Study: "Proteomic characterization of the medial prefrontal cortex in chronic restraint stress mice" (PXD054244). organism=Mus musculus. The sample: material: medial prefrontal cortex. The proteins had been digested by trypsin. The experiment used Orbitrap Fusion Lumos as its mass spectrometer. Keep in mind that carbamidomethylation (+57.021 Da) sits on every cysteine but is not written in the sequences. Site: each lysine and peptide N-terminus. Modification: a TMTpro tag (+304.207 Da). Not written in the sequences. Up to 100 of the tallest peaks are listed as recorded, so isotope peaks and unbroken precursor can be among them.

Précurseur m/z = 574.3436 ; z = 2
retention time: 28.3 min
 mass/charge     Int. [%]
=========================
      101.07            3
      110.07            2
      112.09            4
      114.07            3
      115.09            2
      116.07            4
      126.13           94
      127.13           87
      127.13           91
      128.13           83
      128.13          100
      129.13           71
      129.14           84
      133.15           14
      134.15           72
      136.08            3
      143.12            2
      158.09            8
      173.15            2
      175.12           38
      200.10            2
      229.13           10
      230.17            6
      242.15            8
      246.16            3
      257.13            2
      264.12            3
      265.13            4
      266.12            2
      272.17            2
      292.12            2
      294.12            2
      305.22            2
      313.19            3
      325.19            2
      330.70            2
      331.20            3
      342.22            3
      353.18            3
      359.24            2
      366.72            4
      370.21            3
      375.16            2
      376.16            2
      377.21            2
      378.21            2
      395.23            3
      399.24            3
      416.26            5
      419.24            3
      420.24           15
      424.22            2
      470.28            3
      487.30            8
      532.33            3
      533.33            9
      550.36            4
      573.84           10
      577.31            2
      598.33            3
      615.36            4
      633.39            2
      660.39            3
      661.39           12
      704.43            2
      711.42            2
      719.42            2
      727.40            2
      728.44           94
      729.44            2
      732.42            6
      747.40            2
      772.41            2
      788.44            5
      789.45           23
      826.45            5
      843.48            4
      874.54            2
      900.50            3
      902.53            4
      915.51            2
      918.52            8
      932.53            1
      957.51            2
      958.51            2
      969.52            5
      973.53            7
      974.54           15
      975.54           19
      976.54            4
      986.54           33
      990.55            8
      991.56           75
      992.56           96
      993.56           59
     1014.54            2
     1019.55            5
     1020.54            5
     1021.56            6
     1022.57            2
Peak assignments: y1+ +R 175.12, y2+ +A 246.16, y3+ +L 359.24, y4+ +G 416.26, y5+ +A 487.30, y6+ +Q 615.36, y7+ +L 728.44, b1+ +D 420.24, b2+ +L 533.33, b3+ +Q 661.39, b4+ +A 732.42, b5+ +G 789.45, b6+ +L 902.53, y1-NH3+ 158.09, y2-NH3+ 229.13, y3-NH3+ 342.22, y4-NH3+ 399.24, y5-NH3+ 470.28, y6-NH3+ 598.33, y7-NH3+ 711.42, b5-NH3+ 772.41, a3+ 633.39, a4+ 704.43, a6+ 874.54, int AGL 242.15, int QAG 257.13, int LQA 313.19, immonium Q 101.07, immonium R-NH3 112.09, intact tag 305.22, tag reporter 126.13, tag reporter 127.13, tag reporter 127.13, tag reporter 128.13, tag reporter 128.13, tag reporter 129.13, tag reporter 129.14, tag reporter 133.15, tag reporter 134.15
Peptide matches:
* DLQAGLAR | near certain
Mods: only the fixed ones
Explained intensity: 68%
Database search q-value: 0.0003
Organism: Mus musculus
Precursor neutral mass: 1146.673 Da
Order not fixed by the main ion series: none